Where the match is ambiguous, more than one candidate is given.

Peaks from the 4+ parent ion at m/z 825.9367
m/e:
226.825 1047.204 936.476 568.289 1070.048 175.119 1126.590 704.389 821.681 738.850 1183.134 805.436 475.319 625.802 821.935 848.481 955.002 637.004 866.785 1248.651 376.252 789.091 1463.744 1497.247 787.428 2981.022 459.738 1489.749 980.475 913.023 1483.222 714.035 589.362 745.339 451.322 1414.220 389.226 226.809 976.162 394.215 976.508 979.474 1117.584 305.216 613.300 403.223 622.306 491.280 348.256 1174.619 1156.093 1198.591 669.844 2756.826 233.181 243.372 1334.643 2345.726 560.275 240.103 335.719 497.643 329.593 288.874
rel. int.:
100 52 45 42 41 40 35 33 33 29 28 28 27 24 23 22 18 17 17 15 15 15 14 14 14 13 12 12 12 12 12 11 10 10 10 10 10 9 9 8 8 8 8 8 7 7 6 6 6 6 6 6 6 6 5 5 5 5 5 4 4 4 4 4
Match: [TMTpro]-AVNDTMLLTEK[TMTpro]PEDRPQHQQADR, 0.99
PTMs: a TMTpro tag on the N-terminus and a TMTpro tag on K11; Elemental formula: C127[13C]14H232N38[15N]4O46S; Theoretical neutral mass: 3299.7178 Da; Mass error: -0.0 ppm; Share of listed intensity explained: 56%; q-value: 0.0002; From protein: 2Fe-2S ferredoxin-type domain-containing protein (Bd1190, Q6MNQ1); Observed mass: 3299.718 Da
Interpreted peaks:
- y(1)+, 175.12
- cleaved tag, 305.22
- a(1)+, 348.26
- b(1)+, 376.25
- b(2)+, 475.32
- y(9)++, 568.29
- b(3)+, 589.36
- y(10)++, 625.80
- y(13)+++, 637.00
- b(4)+, 704.39
- y(12)++, 738.85
- b(5)-H2O+, 787.43
- y(17)+++, 789.09
- b(5)+, 805.44
- p-NH3++++, 821.68
- p-NH3++++ M+1, 821.94
- b(11)++, 913.02
- b(6)+, 936.48
- y(13)++, 955.00
- y(8)+, 979.47
- y(15)++, 1070.05
- y(16)-H2O++, 1117.58
- y(16)++, 1126.59
- y(17)-NH3++, 1174.62
- y(17)++, 1183.13
- y(18)++, 1248.65

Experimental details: Derived from Bdellovibrio bacteriovorus HD100. Conditions of this sample: strain: HD100 and K-12 MG1655; material: cell pellet; genotype: wild type; medium: Ca/HEPES buffer. The proteins underwent trypsin digestion. Instrument: Orbitrap Fusion Lumos.